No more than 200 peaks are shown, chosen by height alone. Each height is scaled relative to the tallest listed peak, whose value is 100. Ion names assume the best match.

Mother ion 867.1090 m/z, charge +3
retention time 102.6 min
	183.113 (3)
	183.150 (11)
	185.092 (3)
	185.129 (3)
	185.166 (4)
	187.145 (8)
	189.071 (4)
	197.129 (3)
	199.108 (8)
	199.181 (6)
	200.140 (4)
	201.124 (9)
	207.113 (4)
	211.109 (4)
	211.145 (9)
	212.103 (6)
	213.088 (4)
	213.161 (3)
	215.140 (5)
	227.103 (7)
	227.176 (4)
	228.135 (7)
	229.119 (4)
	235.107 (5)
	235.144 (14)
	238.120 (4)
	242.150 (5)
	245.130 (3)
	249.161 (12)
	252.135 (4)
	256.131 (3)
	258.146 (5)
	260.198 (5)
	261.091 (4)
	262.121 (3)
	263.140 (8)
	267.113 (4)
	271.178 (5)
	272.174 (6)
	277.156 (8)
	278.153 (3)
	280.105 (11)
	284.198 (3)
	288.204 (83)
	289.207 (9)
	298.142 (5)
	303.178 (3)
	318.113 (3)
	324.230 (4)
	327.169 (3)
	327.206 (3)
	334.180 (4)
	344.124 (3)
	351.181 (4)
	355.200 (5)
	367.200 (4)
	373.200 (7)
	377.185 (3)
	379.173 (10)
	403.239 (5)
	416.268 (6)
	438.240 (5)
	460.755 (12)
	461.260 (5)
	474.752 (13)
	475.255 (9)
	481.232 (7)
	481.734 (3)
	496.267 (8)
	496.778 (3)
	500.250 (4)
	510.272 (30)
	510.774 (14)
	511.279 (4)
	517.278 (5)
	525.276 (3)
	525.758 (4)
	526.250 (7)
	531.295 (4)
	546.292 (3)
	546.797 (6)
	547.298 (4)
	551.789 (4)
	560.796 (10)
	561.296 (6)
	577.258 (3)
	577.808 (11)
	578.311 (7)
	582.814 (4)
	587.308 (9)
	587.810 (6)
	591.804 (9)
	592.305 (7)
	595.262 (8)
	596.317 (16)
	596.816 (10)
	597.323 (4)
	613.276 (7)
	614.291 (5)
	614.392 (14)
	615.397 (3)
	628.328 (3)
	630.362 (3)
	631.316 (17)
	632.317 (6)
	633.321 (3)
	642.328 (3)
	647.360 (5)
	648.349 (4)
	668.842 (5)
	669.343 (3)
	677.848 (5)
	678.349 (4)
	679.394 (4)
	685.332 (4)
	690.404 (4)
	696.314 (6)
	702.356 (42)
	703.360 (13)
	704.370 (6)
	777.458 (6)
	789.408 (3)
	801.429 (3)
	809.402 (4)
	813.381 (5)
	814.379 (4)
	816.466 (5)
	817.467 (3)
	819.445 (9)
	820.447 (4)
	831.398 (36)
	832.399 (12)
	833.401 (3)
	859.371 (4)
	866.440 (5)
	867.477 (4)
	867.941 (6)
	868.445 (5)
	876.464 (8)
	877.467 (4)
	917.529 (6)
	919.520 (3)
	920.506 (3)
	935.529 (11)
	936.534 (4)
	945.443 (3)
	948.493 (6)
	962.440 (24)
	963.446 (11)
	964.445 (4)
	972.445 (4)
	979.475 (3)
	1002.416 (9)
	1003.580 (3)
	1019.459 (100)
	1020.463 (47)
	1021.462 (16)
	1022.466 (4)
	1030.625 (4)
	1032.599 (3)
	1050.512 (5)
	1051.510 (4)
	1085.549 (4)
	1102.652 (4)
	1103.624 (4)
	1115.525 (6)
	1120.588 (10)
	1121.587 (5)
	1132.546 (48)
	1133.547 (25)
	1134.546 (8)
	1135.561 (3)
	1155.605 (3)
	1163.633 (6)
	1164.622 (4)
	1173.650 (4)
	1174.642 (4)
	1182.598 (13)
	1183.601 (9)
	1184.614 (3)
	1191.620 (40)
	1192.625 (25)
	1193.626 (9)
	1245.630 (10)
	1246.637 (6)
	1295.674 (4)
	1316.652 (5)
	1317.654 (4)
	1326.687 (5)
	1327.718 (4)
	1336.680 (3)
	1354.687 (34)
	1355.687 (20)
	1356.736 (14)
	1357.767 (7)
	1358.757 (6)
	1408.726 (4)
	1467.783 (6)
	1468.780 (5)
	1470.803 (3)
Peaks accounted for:
288.20,y2
517.28,y4
631.32,y5
702.36,y6
831.40,y7
962.44,y8
1019.46,y9
1132.55,y10
1245.63,y11
690.40,b7
819.45,b8
876.46,b9
1120.59,b11
560.80,b11^2
1191.62,b12
596.32,b12^2
1354.69,b13
677.85,b13^2
1467.78,b14
271.18,y2-17
500.25,y4-17
614.29,y5-17
685.33,y6-17
813.38,y7-18
1115.53,y10-17
252.14,b3-18
801.43,b8-18
551.79,b11-18^2
587.31,b12-18^2
1336.68,b13-18
668.84,b13-18^2
242.15,a3
1163.63,a12
1326.69,a13
183.15,internal-PL-28
189.07,internal-GM
199.11,internal-TP
199.18,internal-LL-28
201.12,internal-DI-28
207.11,internal-AY-28
211.15,internal-PL
227.18,internal-LL
229.12,internal-DI
235.11,internal-AY
245.13,internal-PF
249.16,internal-YI-28
261.09,internal-ME
277.16,internal-YI
284.20,internal-LLG
318.11,internal-GME
324.23,internal-PLL
344.12,internal-NND
289.21,y2 isotope
561.30,b11^2 isotope
587.81,b12-18^2 isotope
596.82,b12^2 isotope
597.32,b12^2 2nd isotope
632.32,y5 isotope
633.32,y5 2nd isotope
669.34,b13-18^2 isotope
678.35,b13^2 isotope
703.36,y6 isotope
814.38,y7-18 isotope
820.45,b8 isotope
832.40,y7 isotope
833.40,y7 2nd isotope
877.47,b9 isotope
963.45,y8 isotope
964.45,y8 2nd isotope
1020.46,y9 isotope
1021.46,y9 2nd isotope
1022.47,y9 3rd isotope
1121.59,b11 isotope
1133.55,y10 isotope
1134.55,y10 2nd isotope
1192.63,b12 isotope
1193.63,b12 2nd isotope
1246.64,y11 isotope
1355.69,b13 isotope
1468.78,b14 isotope
Peptide call: ATPLLGHEGPFAYILGMEANNDIR (high)
Mass error: +5.8 ppm; Explained intensity: 59%; Bonds covered: 14 of 23; Protein: Putative cytochrome b6 (qcrB, Q1Q5P0); Organism: Kuenenia stuttgartiensis; Neutral mass: 2598.305 Da; Stretches of unproven order: A1-H7, P10-F11, N21-D22, I23-R24

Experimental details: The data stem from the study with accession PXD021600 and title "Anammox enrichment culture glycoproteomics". Species listed for the study: Candidatus Kuenenia stuttgartensis and Candidatus Brocadia sapporoensis. The sample: material: enrichment culture biomass. Enzyme: trypsin. The instrument in this experiment was Q Exactive; ions were fragmented by HCD.